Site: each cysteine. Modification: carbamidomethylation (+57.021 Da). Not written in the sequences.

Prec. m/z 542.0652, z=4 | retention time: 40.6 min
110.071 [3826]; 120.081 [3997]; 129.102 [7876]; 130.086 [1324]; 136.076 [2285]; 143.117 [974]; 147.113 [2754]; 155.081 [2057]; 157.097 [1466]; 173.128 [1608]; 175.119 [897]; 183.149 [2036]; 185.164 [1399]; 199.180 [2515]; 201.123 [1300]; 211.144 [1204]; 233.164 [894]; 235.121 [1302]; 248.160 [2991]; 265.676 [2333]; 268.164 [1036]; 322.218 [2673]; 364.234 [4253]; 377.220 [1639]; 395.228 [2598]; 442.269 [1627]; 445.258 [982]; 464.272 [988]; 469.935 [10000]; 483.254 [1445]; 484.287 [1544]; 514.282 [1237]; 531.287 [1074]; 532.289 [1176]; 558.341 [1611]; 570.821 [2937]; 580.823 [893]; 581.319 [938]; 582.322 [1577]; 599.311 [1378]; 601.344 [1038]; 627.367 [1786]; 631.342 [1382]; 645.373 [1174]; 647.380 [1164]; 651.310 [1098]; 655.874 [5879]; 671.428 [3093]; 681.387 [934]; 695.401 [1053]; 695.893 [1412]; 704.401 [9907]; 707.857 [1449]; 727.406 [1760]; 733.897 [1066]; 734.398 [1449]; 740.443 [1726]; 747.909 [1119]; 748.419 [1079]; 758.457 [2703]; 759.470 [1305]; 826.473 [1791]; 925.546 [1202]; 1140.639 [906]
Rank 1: LLHPPLSPGISQVVKDHVTK
Probability correct: 0.99
PTMs: none
Molecular formula: C99H165N27O27
Theoretical neutral mass: 2164.2368 Da
Observed mass: 2164.232 Da
Explained peaks:
| m/z | ion |
|---|---|
| 147.113 | y1 |
| 248.160 | y2 |
| 484.287 | y4 |
| 599.311 | y5 |
| 727.406 | y6 |
| 826.473 | y7 |
| 925.546 | y8 |
| 1140.639 | y10 |
| 570.821 | y10^2 |
| 627.367 | y11^2 |
| 655.874 | y12^2 |
| 704.401 | y13^2 |
| 469.935 | y13^3 |
| 747.909 | y14^2 |
| 601.344 | y17^3 |
| 364.234 | b3 |
| 558.341 | b5 |
| 671.428 | b6 |
| 758.457 | b7 |
| 129.102 | y1-18 |
| 130.086 | y1-17 |
| 695.401 | y13-18^2 |
| 695.893 | y13-17^2 |
| 740.443 | b7-18 |
| 199.180 | a2 |
| 155.081 | PG internal |
| 173.128 | LS-28 internal |
| 183.149 | PL-28 internal |
| 201.123 | LS internal |
| 211.144 | PL internal |
| 235.121 | HP internal |
| 268.164 | PGI internal |
| 395.228 | PPLS internal |
| 442.269 | VVKD internal |
| 445.258 | LHPP internal |
| 483.254 | PGISQ internal |
| 582.322 | PGISQV internal |
| 110.071 | imm(H) |

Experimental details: Recorded for this sample: run type: standard. The technique used to fragment the peptides was HCD. Origin: chemical peptide synthesis.